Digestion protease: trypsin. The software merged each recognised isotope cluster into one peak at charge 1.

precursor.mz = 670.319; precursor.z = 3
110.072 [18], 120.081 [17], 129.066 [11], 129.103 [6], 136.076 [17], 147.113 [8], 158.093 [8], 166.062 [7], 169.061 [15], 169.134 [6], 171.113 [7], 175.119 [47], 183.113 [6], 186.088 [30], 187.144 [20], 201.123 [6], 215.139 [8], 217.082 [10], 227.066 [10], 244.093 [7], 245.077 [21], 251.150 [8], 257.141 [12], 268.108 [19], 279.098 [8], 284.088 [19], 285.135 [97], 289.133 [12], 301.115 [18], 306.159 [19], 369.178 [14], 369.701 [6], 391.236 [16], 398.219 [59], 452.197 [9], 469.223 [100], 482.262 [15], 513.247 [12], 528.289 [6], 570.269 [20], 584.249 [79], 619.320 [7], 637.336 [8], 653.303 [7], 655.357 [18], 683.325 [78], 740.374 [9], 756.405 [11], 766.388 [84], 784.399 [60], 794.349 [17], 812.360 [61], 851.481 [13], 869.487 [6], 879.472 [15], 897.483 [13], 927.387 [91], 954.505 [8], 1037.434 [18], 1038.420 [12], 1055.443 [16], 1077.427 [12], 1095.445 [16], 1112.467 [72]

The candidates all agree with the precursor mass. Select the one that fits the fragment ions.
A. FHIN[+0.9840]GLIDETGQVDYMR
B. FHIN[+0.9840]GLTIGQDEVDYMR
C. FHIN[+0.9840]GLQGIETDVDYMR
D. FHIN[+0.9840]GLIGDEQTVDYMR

Option: B; peptide: FHIN[+0.9840]GLTIGQDEVDYMR.

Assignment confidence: secure, 98%
Fragment matches:
ion	m/z
y1	175.119
y2	306.159
y3	469.223
y4	584.249
y5	683.325
y6	812.360
y7	927.387
y8	1055.443
y9	1112.467
b2	285.135
b3	398.219
b4	513.247
b5	570.269
b7	784.399
b8	897.483
b9	954.505
y1-NH3	158.093
y2-NH3	289.133
y3-NH3	452.197
y6-H2O	794.349
y8-H2O	1037.434
y8-NH3	1038.420
y9-NH3	1095.445
b7-H2O	766.388
b8-H2O	879.472
a2	257.141
a7	756.405
a8	869.487
int(GL)	171.113
int(GQ)	186.088
int(LT-CO)	187.144
int(LT)	215.139
int(DE-CO)	217.082
int(DE-H2O)	227.066
int(QD)	244.093
int(DE)	245.077
int(HI)	251.150
int(DY)	279.098
int(GQD)	301.115
imm(H)	110.072
imm(F)	120.081
imm(Y)	136.076